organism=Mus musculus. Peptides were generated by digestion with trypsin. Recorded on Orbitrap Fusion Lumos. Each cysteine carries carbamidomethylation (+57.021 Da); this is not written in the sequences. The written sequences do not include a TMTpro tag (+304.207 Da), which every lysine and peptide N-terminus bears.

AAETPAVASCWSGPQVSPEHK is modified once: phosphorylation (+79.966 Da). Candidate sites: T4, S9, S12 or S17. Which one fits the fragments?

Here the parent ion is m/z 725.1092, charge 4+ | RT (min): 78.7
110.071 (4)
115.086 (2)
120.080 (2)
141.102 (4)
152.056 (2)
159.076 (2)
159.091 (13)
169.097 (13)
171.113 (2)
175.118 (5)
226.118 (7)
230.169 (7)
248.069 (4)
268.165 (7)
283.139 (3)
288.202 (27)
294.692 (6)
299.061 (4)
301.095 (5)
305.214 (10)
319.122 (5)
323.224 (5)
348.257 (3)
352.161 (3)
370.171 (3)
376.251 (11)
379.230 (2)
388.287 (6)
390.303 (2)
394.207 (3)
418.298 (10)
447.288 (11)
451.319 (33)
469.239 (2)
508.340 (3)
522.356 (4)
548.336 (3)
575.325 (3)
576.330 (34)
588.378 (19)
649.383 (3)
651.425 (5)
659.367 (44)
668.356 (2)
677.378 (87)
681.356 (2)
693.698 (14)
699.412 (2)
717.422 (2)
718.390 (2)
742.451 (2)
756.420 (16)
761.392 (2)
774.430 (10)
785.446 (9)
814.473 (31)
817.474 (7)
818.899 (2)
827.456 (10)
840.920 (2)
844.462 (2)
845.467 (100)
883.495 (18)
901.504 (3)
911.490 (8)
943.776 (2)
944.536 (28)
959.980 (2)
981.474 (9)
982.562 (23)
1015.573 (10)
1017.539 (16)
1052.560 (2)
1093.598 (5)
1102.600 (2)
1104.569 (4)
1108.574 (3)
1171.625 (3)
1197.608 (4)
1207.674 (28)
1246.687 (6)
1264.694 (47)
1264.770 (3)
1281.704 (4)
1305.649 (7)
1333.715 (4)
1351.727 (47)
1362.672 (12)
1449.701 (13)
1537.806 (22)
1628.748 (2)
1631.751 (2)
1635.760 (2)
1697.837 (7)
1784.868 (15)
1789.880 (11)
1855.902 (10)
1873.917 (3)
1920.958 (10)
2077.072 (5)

The modification is assigned to S17: AAETPAVASCWSGPQVS(ph)PEHK. A modification at S17 accounts for y5 at 981.474, y8 at 1305.649 and y9 at 1362.672, whereas one at S12 does not. When tested against y5 at 981.474, y9 at 1362.672 and y10 at 1449.701, the placement at S17 holds and the placement at S9 does not. What is seen for b4 at 677.378, b6 at 845.467 and b7 at 944.536 fits S17 and does not fit T4.

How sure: firm, 99%
Ion assignments: imm(H) = 110.071 | int(PA-CO) = 141.102 | int(AS) = 159.076 | imm(W) = 159.091 | int(PA) = 169.097 | int(AV) = 171.113 | int(PQ) = 226.118 | int(SC) = 248.069 | int(PAV) = 268.165 | int(GPQ) = 283.139 | y2++ = 294.692 | cleaved tag = 305.214 | a1 = 348.257 | int(SGPQ) = 370.171 | b1 = 376.251 | b2 = 447.288 | y1 = 451.319 | a3 = 548.336 | b3 = 576.330 | y2 = 588.378 | a4 = 649.383 | b4-H2O = 659.367 | b4 = 677.378 | y3-H2O = 699.412 | y3 = 717.422 | b5-H2O = 756.420 | b5 = 774.430 | y4 = 814.473 | a6 = 817.474 | b6-H2O = 827.456 | b6 = 845.467 | y5-H3PO4 = 883.495 | b7 = 944.536 | y5 = 981.474 | y6-H3PO4 = 982.562 | b8 = 1015.573 | b9 = 1102.600 | y8-H3PO4 = 1207.674 | y9-H3PO4 = 1264.694 | y8 = 1305.649 | y10-H3PO4 = 1351.727 | y9 = 1362.672 | y10 = 1449.701 | y11-H3PO4 = 1537.806 | y12-H3PO4 = 1697.837 | y13-H3PO4 = 1784.868 | y14-H3PO4 = 1855.902